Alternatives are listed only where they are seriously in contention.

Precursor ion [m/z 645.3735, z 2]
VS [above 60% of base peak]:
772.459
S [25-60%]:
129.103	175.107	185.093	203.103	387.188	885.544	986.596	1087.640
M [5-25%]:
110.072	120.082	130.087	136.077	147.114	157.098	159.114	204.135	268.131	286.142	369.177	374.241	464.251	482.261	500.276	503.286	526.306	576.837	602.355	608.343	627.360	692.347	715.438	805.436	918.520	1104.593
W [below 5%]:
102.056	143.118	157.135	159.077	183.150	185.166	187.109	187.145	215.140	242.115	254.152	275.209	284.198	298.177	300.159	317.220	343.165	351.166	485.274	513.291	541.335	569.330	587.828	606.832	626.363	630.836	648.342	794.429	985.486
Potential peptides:
  TTTTIGLVEGLGK [0.99]
PTMs: none
Molecular formula: C56H100N14O20
Calculated mass: 1288.7238 Da
Precursor mass error: +6.7 ppm
Explained intensity: 69%
Backbone bonds with an ion: 11 of 12
Protein match: Formate--tetrahydrofolate ligase (fhs, A0A1M6DXT7)
Stretches of unproven order: none
Marked peaks:
y1+: 147.114
y2+: 204.135
y3+: 317.220
y4+: 374.241
y5+: 503.286
y6+: 602.355
y7+: 715.438
y8+: 772.459
y9+: 885.544
y10+: 986.596
y11+: 1087.640
b2+: 203.103
y1-H2O+: 129.103
y1-NH3+: 130.087
y2-NH3+: 187.109
y5-H2O+: 485.274
b2-H2O+: 185.093
b3-H2O+: 286.142
b4-H2O+: 387.188
b5-H2O+: 500.276
a2+: 175.107
int TI-CO: 187.145
int TI: 215.140
int IGL: 284.198
int EGL: 300.159
Imm-E: 102.056

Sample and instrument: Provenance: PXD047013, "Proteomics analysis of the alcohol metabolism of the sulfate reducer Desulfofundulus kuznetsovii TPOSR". In terms of species, the sample is from Desulfofundulus sp. TPOSR. enzyme=trypsin. Fragmentation by HCD; spectra measured on Orbitrap Exploris 480.